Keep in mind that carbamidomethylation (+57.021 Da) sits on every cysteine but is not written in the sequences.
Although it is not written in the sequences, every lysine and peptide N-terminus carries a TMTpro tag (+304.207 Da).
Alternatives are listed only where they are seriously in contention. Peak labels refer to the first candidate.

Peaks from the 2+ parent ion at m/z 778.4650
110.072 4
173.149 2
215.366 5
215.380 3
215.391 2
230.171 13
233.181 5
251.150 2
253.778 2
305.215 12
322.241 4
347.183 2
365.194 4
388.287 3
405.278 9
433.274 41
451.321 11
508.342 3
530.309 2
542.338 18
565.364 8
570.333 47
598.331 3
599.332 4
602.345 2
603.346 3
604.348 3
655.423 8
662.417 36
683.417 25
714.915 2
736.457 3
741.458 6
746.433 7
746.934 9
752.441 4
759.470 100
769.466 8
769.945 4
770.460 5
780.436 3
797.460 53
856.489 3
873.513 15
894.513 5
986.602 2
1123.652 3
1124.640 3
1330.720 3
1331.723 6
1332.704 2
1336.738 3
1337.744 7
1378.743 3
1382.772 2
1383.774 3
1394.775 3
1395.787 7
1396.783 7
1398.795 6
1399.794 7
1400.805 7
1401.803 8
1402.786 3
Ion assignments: 451.321 -> y1 +K; 508.342 -> y2 +G; 565.364 -> y3 +G; 662.417 -> y4 +P; 759.470 -> y5 +P; 873.513 -> y6 +N; 986.602 -> y7 +L; 1123.652 -> y8 +H; 433.274 -> b1 +Q; 570.333 -> b2 +H; 683.417 -> b3 +L; 797.460 -> b4 +N; 894.513 -> b5 +P; 856.489 -> y6-NH3; 780.436 -> b4-NH3; 405.278 -> a1; 542.338 -> a2; 655.423 -> a3; 769.466 -> prec-H2O++; 769.945 -> prec-NH3++; 251.150 -> internal HL; 365.194 -> internal HLN; 110.072 -> Imm-H; 305.215 -> whole tag
Likeliest peptide: QHLNPPGGK (almost certain)
Mods: only the fixed ones
Formula: C57[13C]14H116N16[15N]4O18
Intensity explained: 71%
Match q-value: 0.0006

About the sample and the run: Sample species: Homo sapiens. The sample: material: cells; health: childhood B cell precursor acute lymphoblastic leukemia; extract: soluble protein after heat treatment; fraction: 57. Peptides were produced with trypsin as the protease. Fragmentation by HCD; spectra measured on Q Exactive HF.